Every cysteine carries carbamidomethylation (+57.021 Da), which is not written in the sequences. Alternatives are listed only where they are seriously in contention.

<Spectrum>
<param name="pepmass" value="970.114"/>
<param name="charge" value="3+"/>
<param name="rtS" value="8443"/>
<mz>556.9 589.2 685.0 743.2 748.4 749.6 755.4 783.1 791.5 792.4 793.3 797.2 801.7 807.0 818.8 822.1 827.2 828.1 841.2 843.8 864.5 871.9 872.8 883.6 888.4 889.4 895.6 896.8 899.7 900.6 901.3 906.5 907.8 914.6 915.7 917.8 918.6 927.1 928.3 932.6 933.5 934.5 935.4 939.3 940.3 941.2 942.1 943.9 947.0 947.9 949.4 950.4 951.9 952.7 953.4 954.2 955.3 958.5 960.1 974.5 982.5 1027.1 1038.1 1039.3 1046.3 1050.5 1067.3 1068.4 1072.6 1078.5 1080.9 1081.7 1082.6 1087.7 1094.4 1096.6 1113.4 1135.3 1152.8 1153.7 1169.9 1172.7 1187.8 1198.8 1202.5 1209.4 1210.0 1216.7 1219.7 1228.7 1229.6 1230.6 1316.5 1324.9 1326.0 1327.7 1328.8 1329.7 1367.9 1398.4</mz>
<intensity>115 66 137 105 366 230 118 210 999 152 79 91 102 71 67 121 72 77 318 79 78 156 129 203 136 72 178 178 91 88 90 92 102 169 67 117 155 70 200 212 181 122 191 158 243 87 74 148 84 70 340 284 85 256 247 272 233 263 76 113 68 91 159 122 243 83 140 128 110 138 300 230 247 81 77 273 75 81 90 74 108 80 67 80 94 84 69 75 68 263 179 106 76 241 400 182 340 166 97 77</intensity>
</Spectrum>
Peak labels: 748.4 [y6], 749.6 [y6 M+1], 791.5 [b13^2], 841.2 [b14^2], 895.6 [y7], 914.6 [b15^2], 1080.9 [b17^2], 1152.8 [y18^2], 1228.7 [y9], 1229.6 [y9 M+1], 1324.9 [y21^2], 1327.7 [y10], 1367.9 [b22^2], 1398.4 [y22^2]
Proposed sequence: IFTENIVEQPCPDVFWFPIFSER with a calcium ion in place of two protons (+37.947 Da); the site is not settled
Estimated confidence: 0.40
Precursor neutral mass: 2907.320 Da

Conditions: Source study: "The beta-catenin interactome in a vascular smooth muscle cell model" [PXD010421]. Organism(s): Rattus norvegicus. Recorded for this sample: strain: A10 (ATCC CRL-1476); material: aortic vascular smooth muscle cells; medium: high glucose DMEM with 10% fetal bovine serum; treatment: anti-beta-catenin antibody pull-down; extract: immunoprecipitate eluate. The protease used was trypsin. Precursors were fragmented using CID; instrument: LTQ Orbitrap Elite. Fragment m/z values are accurate only to about 0.5.